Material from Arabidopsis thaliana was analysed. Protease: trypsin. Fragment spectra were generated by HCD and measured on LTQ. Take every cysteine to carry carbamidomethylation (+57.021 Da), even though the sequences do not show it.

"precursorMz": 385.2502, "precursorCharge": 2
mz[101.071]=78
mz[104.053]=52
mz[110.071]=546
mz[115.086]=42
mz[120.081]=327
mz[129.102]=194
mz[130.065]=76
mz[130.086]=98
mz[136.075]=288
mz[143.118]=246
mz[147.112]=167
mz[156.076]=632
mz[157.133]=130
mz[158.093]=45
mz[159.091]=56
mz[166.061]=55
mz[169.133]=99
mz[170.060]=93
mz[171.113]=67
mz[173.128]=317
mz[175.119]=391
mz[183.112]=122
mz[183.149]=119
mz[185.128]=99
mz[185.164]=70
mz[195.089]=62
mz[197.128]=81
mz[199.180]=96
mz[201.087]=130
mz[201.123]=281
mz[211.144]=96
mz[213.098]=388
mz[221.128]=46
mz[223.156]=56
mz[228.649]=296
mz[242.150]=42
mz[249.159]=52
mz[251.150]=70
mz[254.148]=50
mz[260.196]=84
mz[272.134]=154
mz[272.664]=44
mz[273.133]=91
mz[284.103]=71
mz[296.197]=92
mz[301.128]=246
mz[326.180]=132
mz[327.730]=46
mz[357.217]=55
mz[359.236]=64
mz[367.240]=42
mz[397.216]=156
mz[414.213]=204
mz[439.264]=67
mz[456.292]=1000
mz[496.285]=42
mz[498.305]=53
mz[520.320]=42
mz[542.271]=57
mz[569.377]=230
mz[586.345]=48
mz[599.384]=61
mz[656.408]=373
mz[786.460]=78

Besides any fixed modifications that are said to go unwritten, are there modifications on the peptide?
Nope.

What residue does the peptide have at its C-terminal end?
R, arginine.

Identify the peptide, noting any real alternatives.
1. LSLPLAR (95%)

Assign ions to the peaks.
{"y1": 175.119, "y3": 359.236, "y4": 456.292, "y4^2+": 228.649, "y5": 569.377, "y6": 656.408, "b2": 201.123, "y1-NH3": 158.093, "y4-NH3": 439.264, "b2-H2O": 183.112, "b3-H2O": 296.197, "a2": 173.128}

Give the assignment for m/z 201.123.
It is b2 at m/z 201.123: the first 2 residues (LS), charge 1+.

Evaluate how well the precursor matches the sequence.
The theoretical value, m/z 385.2502, yields a relative error of +0.1 ppm.

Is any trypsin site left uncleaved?
No missed sites.

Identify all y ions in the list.
y1, y3, y4, y5 and y6.